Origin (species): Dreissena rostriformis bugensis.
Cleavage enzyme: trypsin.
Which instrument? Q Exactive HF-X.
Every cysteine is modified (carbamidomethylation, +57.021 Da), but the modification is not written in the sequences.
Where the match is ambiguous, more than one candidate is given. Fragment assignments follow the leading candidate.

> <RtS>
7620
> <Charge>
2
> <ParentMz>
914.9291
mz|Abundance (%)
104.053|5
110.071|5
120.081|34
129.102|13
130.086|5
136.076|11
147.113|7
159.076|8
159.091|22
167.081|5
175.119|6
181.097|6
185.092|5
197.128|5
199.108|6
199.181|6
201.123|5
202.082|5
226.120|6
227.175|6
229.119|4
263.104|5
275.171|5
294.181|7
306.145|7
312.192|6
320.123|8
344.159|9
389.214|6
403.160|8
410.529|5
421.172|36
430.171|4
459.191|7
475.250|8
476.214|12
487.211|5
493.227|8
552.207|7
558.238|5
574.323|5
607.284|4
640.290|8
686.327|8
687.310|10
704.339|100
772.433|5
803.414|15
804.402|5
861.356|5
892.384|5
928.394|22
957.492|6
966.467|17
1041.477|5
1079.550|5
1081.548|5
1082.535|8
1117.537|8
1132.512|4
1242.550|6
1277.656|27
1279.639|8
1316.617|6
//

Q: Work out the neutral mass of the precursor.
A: That works out to 1827.844 Da: (m/z − 1.00728) × 2.

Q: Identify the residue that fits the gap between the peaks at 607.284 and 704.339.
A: The two peaks differ by 97.055; this matches proline (P), residue mass 97.053.

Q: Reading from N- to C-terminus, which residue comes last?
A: Lysine [K].

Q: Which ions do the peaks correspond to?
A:
147.113	y1+
275.171	y2+
389.214	y3+
607.284	y5+
704.339	y6+
803.414	y7+
966.467	y8+
1079.550	y9+
1277.656	y11+
159.076	b2+
306.145	b3+
421.172	b4+
552.207	b5+
129.102	y1-H2O+
130.086	y1-NH3+
686.327	y6-H2O+
687.310	y6-NH3+
403.160	b4-H2O+
167.081	PS-H2O internal
181.097	PT-H2O internal
185.092	PS internal
197.128	VP internal
199.108	PT internal
263.104	FD internal
294.181	PTI-H2O internal
312.192	PTI internal
320.123	GFD internal
558.238	PSMNQ internal
574.323	PTIYV internal
104.053	immonium M
120.081	immonium F
136.076	immonium Y

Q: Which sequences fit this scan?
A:
1. TGFDMPTIYVPSMNQK: 0.99

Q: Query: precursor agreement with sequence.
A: Calculated m/z 914.9340 implies an error of -5.4 ppm.